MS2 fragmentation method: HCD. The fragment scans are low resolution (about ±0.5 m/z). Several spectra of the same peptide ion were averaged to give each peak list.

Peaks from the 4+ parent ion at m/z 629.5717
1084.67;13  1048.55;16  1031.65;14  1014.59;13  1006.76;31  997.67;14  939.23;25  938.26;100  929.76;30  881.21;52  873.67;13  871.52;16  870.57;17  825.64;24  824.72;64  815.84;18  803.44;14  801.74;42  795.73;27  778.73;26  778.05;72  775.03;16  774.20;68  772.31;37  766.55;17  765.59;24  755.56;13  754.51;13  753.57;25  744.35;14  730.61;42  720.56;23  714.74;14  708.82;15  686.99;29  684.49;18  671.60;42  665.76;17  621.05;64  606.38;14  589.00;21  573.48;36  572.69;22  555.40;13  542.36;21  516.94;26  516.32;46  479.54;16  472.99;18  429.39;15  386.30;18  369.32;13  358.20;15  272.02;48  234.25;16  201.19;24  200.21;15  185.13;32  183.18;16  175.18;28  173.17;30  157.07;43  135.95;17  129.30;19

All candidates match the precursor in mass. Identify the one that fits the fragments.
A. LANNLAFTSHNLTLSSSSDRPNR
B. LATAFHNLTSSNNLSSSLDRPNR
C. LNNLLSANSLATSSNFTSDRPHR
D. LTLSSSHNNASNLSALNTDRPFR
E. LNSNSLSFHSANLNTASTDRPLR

Choice B (LATAFHNLTSSNNLSSSLDRPNR). The matched b and y ions number 10 for A, 25 for B, 4 for C, 5 for D and 5 for E.

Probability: 0.99
Peaks accounted for: 157.07 is a2 or y1-H2O, 175.18 is y1, 185.13 is b2, 386.30 is y3, 429.39 is y7²⁺, 472.99 is y8²⁺, 516.32 is y14³⁺ or y9²⁺, 542.36 is y4, 572.69 is b11²⁺ or y10²⁺, 671.60 is y18³⁺, 686.99 is y12²⁺, 720.56 is y19³⁺, 730.61 is y13²⁺, 744.35 is y20³⁺, 774.20 is y14²⁺, 801.74 is y22³⁺, 824.72 is y15²⁺, 873.67 is b17²⁺, 881.21 is y16²⁺, 938.26 is y17²⁺, 1006.76 is y18²⁺, 1014.59 is y9-NH3, 1031.65 is y9